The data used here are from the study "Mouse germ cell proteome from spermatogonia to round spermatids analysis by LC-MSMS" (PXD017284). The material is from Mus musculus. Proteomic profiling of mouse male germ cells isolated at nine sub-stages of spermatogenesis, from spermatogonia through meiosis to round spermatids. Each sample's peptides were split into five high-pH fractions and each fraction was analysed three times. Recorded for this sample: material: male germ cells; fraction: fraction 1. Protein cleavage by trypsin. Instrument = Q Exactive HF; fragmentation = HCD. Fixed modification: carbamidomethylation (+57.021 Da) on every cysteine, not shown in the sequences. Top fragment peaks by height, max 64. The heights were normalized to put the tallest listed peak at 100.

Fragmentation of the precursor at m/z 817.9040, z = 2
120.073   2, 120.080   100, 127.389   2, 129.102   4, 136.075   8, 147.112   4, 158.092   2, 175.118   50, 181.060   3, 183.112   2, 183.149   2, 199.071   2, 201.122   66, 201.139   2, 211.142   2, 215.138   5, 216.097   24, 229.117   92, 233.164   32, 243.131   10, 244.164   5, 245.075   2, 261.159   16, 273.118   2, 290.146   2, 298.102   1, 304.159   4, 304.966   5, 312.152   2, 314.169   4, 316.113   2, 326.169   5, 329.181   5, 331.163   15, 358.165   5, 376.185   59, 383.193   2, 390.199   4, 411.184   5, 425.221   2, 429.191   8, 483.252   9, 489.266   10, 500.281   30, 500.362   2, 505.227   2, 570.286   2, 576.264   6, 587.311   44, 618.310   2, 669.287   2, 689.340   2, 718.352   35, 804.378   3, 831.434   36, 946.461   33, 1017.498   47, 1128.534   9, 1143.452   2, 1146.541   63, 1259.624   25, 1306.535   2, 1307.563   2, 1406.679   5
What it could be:
1. DLFIEADLMSPLDR (confidence 99%)
Formula: C72H115N17O24S | Calculated mass: 1633.8022 Da | Error: -5.3 ppm | Matched intensity: 86% | Bonds covered: 11 of 13 | From protein: Vacuolar protein sorting-associated protein 33B (Vps33b, P59016)
Ions assigned:
* 120.080 = imm. F
* 229.117 = b2
* 201.122 = a2
* 1146.541 = y10
* 376.185 = b3
* 175.118 = y1
* 1017.498 = y9
* 587.311 = y5
* 831.434 = y7
* 718.352 = y6
* 946.461 = y8
* 233.164 = int LF-CO
* 500.281 = y4
* 1259.624 = y11
* 261.159 = int LF
* 243.131 = int IE
* 489.266 = b4
* 1128.534 = y10-H2O
* 483.252 = y4-NH3
* 215.138 = int IE-CO
* 1406.679 = y12
* 326.169 = int PLD
* 390.199 = int FIE
* 314.169 = int IEA
* 804.378 = b7
* 316.113 = int EAD
* 618.310 = b5
* 570.286 = y5-NH3
* 290.146 = y2
* 211.142 = int PL
* 158.092 = y1-NH3
* 273.118 = y2-NH3
* 183.149 = int PL-CO
* 298.102 = int EAD-H2O
Probably mixed in: SQLYDDLMDEFMK (2+), giving y1 147.112, b2 216.097, b3 329.181, y3 425.221, y5 669.287, y10 1306.535